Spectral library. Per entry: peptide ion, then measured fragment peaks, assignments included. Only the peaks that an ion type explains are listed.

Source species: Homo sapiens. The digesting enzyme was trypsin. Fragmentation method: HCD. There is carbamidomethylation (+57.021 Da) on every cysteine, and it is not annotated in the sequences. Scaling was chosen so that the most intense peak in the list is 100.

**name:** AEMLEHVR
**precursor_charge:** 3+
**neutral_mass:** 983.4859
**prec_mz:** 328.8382
110.072; 12 [immonium H] / 173.093; 49 [a2] / 175.120; 51 [y1] /
201.089; 16 [b2] / 206.129; 17 [y3(2+)] / 215.141; 6 [LE-28 internal] /
217.139; 48 [ML-28 internal] / 233.097; 15 [EM-28 internal] / 243.136; 6 [LE internal] /
245.134; 7 [ML internal] / 249.100; 8 [EH-18 internal] / 261.092; 7 [EM internal] /
261.645; 11 [y4-18(2+)] / 267.111; 7 [EH internal] / 270.650; 5 [y4(2+)] /
274.189; 25 [y2] / 327.192; 20 [y5(2+)] / 380.195; 6 [LEH internal] /
392.713; 15 [y6(2+)] / 394.221; 4 [y3-17] / 411.249; 61 [y3] /
448.229; 16 [y7-18(2+)] / 522.283; 13 [y4-18] / 523.272; 6 [y4-17] /
540.293; 100 [y4] / 653.378; 70 [y5]
Estimated probability: 99%

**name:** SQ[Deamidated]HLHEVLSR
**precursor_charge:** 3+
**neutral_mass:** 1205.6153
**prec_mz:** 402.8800
158.092; 25 [y1-17] / 175.119; 100 [y1] / 189.087; 46 [a2] /
201.123; 19 [LS internal] / 223.155; 38 [HL-28 internal] / 251.150; 60 [HL internal] /
262.151; 39 [y2] / 267.108; 23 [Q[Deamidated]H internal] / 302.645; 20 [b5(2+)] /
354.139; 22 [b3] / 367.165; 20 [b6(2+)] / 370.707; 30 [y6(2+)] /
375.234; 81 [y3] / 474.303; 67 [y4] / 495.777; 20 [y8(2+)] /
603.346; 59 [y5] / 740.404; 74 [y6] / 853.487; 16 [y7]
Estimated probability: 90%

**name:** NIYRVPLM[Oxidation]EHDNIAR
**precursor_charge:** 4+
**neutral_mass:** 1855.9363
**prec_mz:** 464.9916
110.072; 13 [immonium H] / 136.076; 13 [immonium Y] / 175.119; 19 [y1] /
197.129; 8 [VP internal] / 200.139; 41 [a2] / 246.156; 9 [y2] /
249.159; 12 [IY-28 internal] / 277.156; 13 [IY internal] / 363.185; 14 [y6(2+)] /
404.534; 11 [y10(3+)] / 469.226; 9 [y8-64(2+)] / 473.284; 15 [y4] /
489.588; 10 [y12(3+)] / 501.226; 19 [y8(2+)] / 543.944; 100 [y13(3+)] /
557.769; 13 [y9(2+)] / 574.298; 12 [y10-64(2+)] / 581.644; 11 [y14(3+)] /
588.311; 19 [y5] / 606.295; 25 [y10(2+)] / 725.369; 8 [y6]
Estimated probability: 99%